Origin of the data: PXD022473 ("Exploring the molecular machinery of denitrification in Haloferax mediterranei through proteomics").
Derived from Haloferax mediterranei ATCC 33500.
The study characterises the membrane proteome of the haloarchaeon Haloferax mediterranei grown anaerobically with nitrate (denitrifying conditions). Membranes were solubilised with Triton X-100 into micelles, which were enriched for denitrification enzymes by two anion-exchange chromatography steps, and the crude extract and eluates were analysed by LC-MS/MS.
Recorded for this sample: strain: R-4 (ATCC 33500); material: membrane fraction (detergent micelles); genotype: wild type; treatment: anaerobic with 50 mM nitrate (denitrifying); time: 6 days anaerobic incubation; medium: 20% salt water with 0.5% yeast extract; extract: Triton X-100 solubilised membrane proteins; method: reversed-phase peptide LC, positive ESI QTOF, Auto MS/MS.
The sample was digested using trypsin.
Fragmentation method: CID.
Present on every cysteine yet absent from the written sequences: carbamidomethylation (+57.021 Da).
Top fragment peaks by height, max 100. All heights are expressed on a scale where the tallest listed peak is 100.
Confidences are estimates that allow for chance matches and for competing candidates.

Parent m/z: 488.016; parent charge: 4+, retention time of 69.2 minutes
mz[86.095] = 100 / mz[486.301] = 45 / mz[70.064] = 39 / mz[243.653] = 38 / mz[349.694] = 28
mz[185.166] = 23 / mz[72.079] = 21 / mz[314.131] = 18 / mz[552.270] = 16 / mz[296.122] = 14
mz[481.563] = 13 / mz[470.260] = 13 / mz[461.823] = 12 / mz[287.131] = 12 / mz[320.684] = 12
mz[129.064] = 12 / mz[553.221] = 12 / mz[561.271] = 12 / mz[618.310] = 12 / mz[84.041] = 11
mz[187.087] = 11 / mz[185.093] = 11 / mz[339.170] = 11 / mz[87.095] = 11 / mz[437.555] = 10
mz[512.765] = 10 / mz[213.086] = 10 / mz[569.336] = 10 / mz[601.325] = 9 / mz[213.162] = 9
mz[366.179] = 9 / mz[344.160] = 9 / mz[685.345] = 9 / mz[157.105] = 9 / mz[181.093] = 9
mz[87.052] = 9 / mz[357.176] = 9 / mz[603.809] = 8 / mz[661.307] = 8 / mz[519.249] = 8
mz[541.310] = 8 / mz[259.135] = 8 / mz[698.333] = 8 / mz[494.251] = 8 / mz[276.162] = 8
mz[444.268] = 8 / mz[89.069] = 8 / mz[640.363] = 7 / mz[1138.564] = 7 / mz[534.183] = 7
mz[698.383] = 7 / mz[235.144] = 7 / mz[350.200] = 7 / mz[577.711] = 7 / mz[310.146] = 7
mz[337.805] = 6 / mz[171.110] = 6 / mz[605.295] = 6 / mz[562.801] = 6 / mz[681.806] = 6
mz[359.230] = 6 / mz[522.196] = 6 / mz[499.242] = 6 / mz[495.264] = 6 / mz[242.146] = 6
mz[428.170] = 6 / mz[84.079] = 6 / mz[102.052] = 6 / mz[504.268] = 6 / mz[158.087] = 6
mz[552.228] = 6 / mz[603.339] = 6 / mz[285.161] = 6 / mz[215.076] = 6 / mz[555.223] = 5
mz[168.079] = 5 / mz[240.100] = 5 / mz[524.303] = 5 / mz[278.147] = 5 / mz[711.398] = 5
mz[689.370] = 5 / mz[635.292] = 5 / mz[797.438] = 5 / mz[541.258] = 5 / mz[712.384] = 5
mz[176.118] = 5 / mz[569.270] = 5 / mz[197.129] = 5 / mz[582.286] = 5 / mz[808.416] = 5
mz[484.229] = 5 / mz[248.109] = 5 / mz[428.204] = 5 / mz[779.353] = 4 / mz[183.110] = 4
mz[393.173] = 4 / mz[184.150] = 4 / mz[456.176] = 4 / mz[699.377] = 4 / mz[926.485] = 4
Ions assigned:
* 276.16 = y2 +TR
* 486.30 = y4 +PI
* 243.65 = y4++
* 601.33 = y5 +D
* 698.38 = y6 +P
* 349.69 = y6++
* 926.49 = y8 +DI
* 562.80 = y10++ +PT
* 213.16 = b2 +IV
* 470.26 = b4 +EQ
* 569.34 = b5 +V
* 640.36 = b6 +A
* 711.40 = b7 +A
* 1138.56 = b11
* 259.14 = y2-NH3
* 235.14 = y4-NH3++
* 808.42 = b8-NH3
* 185.17 = a2
* 296.12 = internal PTD-H2O
* 314.13 = internal PTD
* 357.18 = internal VEQ
* 70.06 = imm P
* 72.08 = imm V
* 86.10 = imm L/I
Call: IVEQVAANPTDIPDPITR
P(correct): 99%
Mods: none | Formula: C85H141N23O29 | Share of listed intensity explained: 44% | Bond coverage: 12 of 17 | Taxon: Haloferax mediterranei | Neutral mass: 1948.035 Da | Residues the ladder does not order: I1-V2, E3-Q4, P9-T10, P15-I16, T17-R18